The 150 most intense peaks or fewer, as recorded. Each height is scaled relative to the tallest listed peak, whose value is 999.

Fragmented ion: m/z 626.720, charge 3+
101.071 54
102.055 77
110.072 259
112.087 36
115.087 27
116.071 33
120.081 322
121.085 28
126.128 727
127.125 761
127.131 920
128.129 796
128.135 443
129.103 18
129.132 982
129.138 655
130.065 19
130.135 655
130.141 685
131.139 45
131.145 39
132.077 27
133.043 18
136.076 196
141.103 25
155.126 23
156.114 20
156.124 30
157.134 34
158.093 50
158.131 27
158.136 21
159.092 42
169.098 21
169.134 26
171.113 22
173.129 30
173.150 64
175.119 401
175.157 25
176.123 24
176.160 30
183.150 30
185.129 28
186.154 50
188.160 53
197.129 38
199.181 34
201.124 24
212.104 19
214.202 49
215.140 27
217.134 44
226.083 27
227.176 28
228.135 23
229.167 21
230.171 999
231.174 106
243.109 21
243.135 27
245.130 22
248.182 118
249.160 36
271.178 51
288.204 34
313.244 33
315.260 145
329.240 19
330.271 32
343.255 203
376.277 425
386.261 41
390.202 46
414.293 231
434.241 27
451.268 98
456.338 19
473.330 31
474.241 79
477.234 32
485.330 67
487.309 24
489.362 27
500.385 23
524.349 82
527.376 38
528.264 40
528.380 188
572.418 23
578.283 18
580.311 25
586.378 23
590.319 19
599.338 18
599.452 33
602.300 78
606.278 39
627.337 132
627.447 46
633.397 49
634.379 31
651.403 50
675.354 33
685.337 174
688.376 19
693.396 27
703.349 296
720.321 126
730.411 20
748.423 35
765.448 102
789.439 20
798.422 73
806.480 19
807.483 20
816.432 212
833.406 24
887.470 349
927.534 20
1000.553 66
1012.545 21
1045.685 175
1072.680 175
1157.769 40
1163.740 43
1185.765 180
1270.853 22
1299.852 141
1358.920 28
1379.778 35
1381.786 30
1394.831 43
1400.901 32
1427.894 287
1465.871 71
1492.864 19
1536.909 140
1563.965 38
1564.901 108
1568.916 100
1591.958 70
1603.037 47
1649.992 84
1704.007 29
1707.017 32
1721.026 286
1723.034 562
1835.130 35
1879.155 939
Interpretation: (tmt)-LAATEK(tmt)LLEYLR
ID confidence: very strong
Molecular formula: C81[13C]8H150N18[15N]2O23
Bond coverage: 11 of 11
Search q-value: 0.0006
Organism: Homo sapiens
Observed mass: 1877.138 Da
Order not fixed by the main ion series: none
Interpreted peaks: y1 at 175.119, y2 at 288.204, y3 at 451.268, y4 at 580.311, y5 at 693.396, y6 at 806.480, y7 at 1163.740, b1 at 343.255, b2 at 414.293, b3 at 485.330, b4 at 586.378, b6 at 1072.680, b7 at 1185.765, b9 at 1427.894, y1-NH3 at 158.093, y2-NH3 at 271.178, y3-NH3 at 434.241, a1 at 315.260, a7 at 1157.769, E immonium at 102.055, R-NH3 immonium at 112.087, Y immonium at 136.076, tag ion at 230.171, reporter ion at 126.128, reporter ion at 127.125, reporter ion at 127.131, reporter ion at 128.129, reporter ion at 128.135, reporter ion at 129.132, reporter ion at 129.138, reporter ion at 130.135, reporter ion at 130.141, reporter ion at 131.139, reporter ion at 131.145, y1 isotope at 176.123, tag ion isotope at 231.174, y6 isotope at 807.483

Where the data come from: Organism of origin: Homo sapiens. The sample: strain: iPSC line with NKX2-1 GFP and SFTPC tdTomato reporters; material: iPSC-derived alveolar epithelial type 2 cells; genotype: doxycycline-inducible KRAS G12D in AAVS1; extract: whole proteome; tmt mix: doxycycline vs vehicle. Digestion enzyme: trypsin. Mass spectrometer used: Q Exactive HF-X. Charge deconvolution was applied to those fragments whose charge was readable.